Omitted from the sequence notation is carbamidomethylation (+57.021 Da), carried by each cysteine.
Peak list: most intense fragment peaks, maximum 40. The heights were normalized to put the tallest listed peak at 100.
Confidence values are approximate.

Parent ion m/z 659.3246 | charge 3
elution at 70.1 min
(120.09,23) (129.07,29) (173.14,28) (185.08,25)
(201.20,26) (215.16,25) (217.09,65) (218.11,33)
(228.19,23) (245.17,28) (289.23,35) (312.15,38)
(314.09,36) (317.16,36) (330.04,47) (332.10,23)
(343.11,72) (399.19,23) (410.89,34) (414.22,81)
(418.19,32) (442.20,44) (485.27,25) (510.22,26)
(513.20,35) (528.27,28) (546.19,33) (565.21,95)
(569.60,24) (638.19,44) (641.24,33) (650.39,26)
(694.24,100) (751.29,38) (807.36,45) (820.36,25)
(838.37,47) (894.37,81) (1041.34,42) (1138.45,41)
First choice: KYM(ox)AQISPFSLEFENR (99%)
Modified residues: oxidation on M3; Calculated mass: 1974.9509 Da; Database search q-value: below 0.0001; Source protein: Uncharacterized protein (SPN3US_0135, G5DEM8); Protein positions: 117-132; Measured neutral mass: 1974.952 Da; Order taken from the database: K1-A4, N15-R16
Explained peaks: {"F immonium": 120.09, "y2": 289.23, "y3": 418.19, "b4": 510.22, "y4": 565.21, "y9++": 569.60, "b5": 638.19, "y5": 694.24, "b6": 751.29, "y6": 807.36, "b7-H2O": 820.36, "b7": 838.37, "y7": 894.37, "y8": 1041.34, "y9": 1138.45}

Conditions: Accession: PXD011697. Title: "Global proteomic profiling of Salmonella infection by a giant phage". Material from Salmonella phage SPN3US was analysed. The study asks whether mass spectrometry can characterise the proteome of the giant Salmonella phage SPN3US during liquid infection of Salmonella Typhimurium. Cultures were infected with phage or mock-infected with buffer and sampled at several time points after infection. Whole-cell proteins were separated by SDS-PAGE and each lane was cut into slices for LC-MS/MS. Sample details: material: cells; medium: M9CA medium with glucose. Enzyme used for proteolysis: trypsin. Instrument used: Orbitrap Fusion Lumos. Low-resolution MS/MS; allow 0.5 m/z on fragment masses.